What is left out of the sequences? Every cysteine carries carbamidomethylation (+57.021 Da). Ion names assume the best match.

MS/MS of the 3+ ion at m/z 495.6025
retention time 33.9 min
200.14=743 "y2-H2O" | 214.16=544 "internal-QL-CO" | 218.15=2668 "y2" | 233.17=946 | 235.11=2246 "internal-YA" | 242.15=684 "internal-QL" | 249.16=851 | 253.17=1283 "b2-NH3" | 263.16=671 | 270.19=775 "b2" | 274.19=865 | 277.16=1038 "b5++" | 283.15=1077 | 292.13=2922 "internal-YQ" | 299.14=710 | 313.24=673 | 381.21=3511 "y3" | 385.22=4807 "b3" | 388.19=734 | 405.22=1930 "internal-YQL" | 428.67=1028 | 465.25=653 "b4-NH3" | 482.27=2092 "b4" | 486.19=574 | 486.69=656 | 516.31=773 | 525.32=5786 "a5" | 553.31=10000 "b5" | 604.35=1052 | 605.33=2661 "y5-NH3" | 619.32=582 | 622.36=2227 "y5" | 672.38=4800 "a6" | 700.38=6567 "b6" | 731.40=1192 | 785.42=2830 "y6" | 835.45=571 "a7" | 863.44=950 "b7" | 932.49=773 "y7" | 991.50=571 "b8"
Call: LRDPAFYQLYAK
Confidence in the match: 99%
Alternative assignments: none
Chemical formula: C71H105N17O18
Monoisotopic mass: 1483.7823 Da
Mass error: +2.2 ppm
Matched intensity: 84%
Cleavages seen: 9 of 11
Precursor neutral mass: 1483.786 Da

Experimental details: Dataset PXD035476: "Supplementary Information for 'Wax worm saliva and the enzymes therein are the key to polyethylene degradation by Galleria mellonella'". The sample is from Galleria mellonella. Saliva diluted in Tris-Cl/NaCl/DTT/glycerol buffer; tryptic peptides separated on Easy-nLC 1000 with PepMap C18 (15 cm), 60 min gradient; Q Exactive HF, data-dependent top-15 HCD, positive mode; Sequest/Proteome Discoverer search. Sample conditions: material: saliva; time: larva; medium: beeswax. Protease used: trypsin. Instrument = Q Exactive HF.